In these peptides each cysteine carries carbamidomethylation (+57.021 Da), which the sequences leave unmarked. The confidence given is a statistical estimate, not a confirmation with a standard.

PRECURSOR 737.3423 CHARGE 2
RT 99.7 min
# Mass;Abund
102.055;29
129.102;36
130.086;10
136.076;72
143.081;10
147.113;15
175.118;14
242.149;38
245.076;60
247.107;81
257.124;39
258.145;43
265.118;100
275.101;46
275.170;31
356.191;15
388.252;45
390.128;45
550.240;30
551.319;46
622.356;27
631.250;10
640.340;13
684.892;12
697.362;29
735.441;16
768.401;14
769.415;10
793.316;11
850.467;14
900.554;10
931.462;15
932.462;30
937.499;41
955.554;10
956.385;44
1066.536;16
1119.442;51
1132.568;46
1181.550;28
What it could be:
* EYDESDLAYLQK | high, 99%
Chemical formula: C65H96N14O25
Precursor mass error: +2.0 ppm
Bonds covered: 9 of 11
Residues the ladder does not order: E1-D3
Assignments: {"147.113": "y1", "275.170": "y2", "388.252": "y3", "551.319": "y4", "622.356": "y5", "735.441": "y6", "850.467": "y7", "937.499": "y8", "1066.536": "y9", "129.102": "y1-H2O", "130.086": "y1-NH3", "258.145": "y2-NH3", "275.101": "b2-H2O", "390.128": "b3-H2O", "102.055": "a1", "265.118": "a2", "242.149": "internal LQ", "245.076": "internal DE", "136.076": "imm(Y)"}

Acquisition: Digestion: trypsin. Source instrument: Q Exactive.